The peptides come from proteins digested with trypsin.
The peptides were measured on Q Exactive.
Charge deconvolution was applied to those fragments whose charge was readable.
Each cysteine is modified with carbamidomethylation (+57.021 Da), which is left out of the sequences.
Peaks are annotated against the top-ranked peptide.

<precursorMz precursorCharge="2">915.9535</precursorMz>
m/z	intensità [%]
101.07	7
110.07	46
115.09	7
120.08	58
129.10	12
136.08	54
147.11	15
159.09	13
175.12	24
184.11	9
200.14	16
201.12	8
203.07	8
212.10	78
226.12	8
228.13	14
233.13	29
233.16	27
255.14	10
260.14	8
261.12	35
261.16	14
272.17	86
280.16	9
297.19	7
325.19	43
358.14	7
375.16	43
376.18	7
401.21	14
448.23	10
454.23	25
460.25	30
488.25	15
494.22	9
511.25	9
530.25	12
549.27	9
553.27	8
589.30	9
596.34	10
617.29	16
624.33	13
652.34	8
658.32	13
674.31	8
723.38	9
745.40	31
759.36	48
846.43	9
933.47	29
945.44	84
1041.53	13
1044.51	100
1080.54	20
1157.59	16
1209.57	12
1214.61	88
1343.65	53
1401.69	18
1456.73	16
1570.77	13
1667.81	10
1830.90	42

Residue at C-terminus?
That is arginine (R).

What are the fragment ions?
Imm-Q = 101.07, Imm-Y = 136.08, Imm-W = 159.09, y1 = 175.12, internal PN-28 = 184.11, internal NL-28 = 200.14, internal PN = 212.10, internal NL = 228.13, a2 = 233.13, y2-17 = 255.14, b2 = 261.12, y2 = 272.17, internal PNL = 325.19, b3-17 = 358.14, b3 = 375.16, y3 = 401.21, internal PNLE = 454.23, a4 = 460.25, b4 = 488.25, internal PNLEG = 511.25, y4 = 530.25, a5 = 589.30, b5 = 617.29, internal PNLEGI = 624.33, y5 = 658.32, b6 = 674.31, y6 = 759.36, y7 = 945.44, y8 = 1044.51, y9 = 1157.59, y10 = 1214.61, y11 = 1343.65, y12 = 1456.73, y13 = 1570.77, p = 1830.90

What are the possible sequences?
YPNLEGIVWTQEEPR
Reliability: 0.99

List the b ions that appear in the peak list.
b2, b3, b4, b5 and b6.